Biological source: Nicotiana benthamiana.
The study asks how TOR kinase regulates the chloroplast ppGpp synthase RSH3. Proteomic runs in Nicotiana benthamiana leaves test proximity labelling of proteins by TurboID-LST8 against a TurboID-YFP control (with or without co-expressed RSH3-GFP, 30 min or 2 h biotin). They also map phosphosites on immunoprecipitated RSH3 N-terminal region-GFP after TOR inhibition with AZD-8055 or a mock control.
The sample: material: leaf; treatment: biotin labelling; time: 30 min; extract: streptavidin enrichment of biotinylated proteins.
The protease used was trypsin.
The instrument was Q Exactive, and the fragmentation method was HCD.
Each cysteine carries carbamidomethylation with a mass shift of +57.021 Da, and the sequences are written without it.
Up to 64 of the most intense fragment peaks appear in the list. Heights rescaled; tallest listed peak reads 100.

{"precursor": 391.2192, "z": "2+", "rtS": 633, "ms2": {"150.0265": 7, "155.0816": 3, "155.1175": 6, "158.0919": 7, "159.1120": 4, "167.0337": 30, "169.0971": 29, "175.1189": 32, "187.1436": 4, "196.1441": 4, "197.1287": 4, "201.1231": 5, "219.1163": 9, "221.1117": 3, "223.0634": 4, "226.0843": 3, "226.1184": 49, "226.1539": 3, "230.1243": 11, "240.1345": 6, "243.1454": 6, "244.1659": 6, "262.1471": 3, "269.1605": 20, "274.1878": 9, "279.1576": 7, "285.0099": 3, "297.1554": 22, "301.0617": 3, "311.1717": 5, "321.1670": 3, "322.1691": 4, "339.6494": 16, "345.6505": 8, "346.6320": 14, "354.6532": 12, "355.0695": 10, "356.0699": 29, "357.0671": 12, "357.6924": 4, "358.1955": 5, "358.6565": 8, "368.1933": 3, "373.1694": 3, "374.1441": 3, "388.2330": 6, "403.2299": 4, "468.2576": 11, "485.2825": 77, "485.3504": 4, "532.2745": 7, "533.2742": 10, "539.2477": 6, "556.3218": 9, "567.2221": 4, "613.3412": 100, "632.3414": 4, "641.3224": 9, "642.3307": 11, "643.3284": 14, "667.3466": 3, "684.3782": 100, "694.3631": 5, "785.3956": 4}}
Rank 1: PAQPVNR
Estimated confidence: 75%
Annotated peaks:
y1	175.12
y3	388.23
y4	485.28
y4++	243.15
y5	613.34
y6	684.38
b2	169.10
b3	297.16
y1-NH3	158.09
y4-NH3	468.26
y6-NH3	667.35
a3	269.16
internal PV	197.13
internal QP	226.12
internal PVN	311.17